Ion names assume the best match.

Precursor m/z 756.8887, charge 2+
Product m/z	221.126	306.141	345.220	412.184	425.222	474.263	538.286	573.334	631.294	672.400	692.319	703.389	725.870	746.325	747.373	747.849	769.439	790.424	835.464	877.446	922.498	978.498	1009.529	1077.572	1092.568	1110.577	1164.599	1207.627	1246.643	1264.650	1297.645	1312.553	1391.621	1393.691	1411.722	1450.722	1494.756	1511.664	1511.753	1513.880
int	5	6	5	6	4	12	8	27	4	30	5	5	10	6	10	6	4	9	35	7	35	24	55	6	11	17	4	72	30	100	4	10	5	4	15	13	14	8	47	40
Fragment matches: 221.126 = a2; 306.141 = b3; 345.220 = y3; 474.263 = y4; 573.334 = y5; 672.400 = y6; 835.464 = y7; 922.498 = y8; 1009.529 = y9; 1092.568 = y10-H2O; 1110.577 = y10; 1207.627 = y11; 1246.643 = y12-H2O; 1264.650 = y12; 1411.722 = y13
Ranking: {"TFGPTSSYVVEGLR": "very strong"}
Elemental formula: C68H105N17O22
Matched intensity: 63%
Backbone bonds with an ion: 11 of 13
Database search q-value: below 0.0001
Observed mass: 1511.763 Da
Residues the ladder does not order: G12-R14

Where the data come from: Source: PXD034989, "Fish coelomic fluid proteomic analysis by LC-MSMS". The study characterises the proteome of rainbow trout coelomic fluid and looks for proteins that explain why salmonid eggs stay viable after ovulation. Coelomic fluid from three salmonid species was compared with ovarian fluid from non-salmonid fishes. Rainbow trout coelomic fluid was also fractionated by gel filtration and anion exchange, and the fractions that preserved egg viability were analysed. The protein sample was treated with trypsin for digestion. Run on timsTOF Pro.